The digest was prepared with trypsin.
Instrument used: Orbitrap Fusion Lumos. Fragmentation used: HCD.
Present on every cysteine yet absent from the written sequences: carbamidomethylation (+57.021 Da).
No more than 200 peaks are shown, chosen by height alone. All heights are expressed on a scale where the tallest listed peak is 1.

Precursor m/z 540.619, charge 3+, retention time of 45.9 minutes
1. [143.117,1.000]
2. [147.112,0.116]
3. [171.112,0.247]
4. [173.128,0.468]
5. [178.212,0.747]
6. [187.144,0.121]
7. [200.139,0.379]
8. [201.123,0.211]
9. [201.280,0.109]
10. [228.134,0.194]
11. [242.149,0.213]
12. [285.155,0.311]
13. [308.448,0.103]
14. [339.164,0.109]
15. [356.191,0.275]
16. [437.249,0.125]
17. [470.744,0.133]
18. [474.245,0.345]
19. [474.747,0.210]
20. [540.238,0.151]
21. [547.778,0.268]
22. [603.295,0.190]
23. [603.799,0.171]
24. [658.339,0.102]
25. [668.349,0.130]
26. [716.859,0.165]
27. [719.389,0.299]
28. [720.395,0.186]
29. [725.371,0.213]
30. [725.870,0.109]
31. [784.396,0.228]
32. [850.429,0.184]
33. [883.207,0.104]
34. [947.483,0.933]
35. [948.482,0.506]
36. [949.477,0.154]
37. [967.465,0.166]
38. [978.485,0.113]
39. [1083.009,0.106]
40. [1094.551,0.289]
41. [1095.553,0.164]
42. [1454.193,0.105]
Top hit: GLNLQFPMSDELKK
Est. probability: 99%
Close rivals: none
Modified residues: none
Chemical formula: C72H118N18O22S
Share of listed intensity explained: 69%
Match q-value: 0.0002
Fragment annotation: a2 at 143.117, y8 at 947.483, y8 isotope at 948.482, internal LN-28 at 200.139, y8(2+) at 474.245, b3 at 285.155, y6 at 719.389, y9 at 1094.551, internal NLQ at 356.191, y9(2+) at 547.778, b2 at 171.112, internal LQ at 242.149, y12(2+) at 725.371, y8(2+) isotope at 474.747, internal LN at 228.134, y10-17(2+) at 603.295, y6 isotope at 720.395, y7 at 850.429, y10-17(2+) isotope at 603.799, y12-17(2+) at 716.859, y9 isotope at 1095.553, y8 2nd isotope at 949.477, y11(2+) at 668.349, y1 at 147.112, y12(2+) isotope at 725.870